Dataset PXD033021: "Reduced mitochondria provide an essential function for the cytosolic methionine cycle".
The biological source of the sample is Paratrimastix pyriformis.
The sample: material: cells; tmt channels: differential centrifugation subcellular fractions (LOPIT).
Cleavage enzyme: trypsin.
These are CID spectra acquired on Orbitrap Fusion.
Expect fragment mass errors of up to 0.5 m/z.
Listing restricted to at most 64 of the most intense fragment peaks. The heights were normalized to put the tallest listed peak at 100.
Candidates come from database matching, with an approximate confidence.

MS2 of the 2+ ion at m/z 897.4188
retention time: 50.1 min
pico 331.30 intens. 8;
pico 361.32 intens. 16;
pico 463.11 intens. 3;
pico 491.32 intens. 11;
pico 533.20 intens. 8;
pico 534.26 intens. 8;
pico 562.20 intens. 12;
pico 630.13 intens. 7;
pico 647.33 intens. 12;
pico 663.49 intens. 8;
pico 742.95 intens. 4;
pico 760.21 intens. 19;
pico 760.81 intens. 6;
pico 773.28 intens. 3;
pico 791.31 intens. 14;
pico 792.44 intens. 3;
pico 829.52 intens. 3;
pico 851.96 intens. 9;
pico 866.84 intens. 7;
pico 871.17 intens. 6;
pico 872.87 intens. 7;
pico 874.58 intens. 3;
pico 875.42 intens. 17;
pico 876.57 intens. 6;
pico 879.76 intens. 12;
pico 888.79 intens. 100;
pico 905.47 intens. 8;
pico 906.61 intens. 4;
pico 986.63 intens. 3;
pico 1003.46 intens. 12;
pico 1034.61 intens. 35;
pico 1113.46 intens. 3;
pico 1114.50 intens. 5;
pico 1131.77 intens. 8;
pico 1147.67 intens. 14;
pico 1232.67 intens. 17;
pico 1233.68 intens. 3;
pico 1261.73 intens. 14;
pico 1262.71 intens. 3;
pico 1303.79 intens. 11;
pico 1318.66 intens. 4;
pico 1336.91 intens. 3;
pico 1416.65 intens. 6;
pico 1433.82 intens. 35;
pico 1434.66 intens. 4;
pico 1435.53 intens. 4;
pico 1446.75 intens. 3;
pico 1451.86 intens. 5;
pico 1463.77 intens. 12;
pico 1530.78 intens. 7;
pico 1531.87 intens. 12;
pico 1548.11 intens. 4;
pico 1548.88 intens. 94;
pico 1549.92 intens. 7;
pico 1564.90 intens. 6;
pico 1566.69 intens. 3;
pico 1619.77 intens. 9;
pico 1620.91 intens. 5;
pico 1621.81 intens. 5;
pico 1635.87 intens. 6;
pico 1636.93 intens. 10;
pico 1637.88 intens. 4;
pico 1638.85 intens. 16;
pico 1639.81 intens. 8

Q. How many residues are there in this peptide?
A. 14 residues.

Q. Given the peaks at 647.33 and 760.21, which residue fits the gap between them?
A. Taking the difference yields 112.88, in agreement with leucine or isoleucine (L/I), residue mass 113.08.

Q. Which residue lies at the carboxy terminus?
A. Arginine [R].

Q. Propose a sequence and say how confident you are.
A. [TMT6plex]-TC[Carbamidomethyl]ATQNELNGDDAR
Confidence in the match: 99%
Close rivals: none

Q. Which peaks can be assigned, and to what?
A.
mz,ion
331.30,b(1)
361.32,y(3)
491.32,b(2)
533.20,y(5)
562.20,b(3)
647.33,y(6)
663.49,b(4)
760.21,y(7)
791.31,b(5)
792.44,b(5) isotope
888.79,precursor-18^2+
905.47,b(6)
906.61,b(6) isotope
986.63,y(9)-17
1003.46,y(9)
1034.61,b(7)
1113.46,y(10)-18
1114.50,y(10)-17
1131.77,y(10)
1147.67,b(8)
1232.67,y(11)
1261.73,b(9)
1262.71,b(9) isotope
1303.79,y(12)
1318.66,b(10)
1416.65,b(11)-17
1433.82,b(11)
1434.66,b(11) isotope
1446.75,y(13)-17
1463.77,y(13)
1530.78,b(12)-18
1531.87,b(12)-17
1548.88,b(12)
1549.92,b(12) isotope
1619.77,b(13)
1620.91,b(13) isotope

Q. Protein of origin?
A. Glutamate dehydrogenase (PAPYR_6291, A0ABQ8UHX7), residues 319 to 332; it is shared, with other genes numbering 1.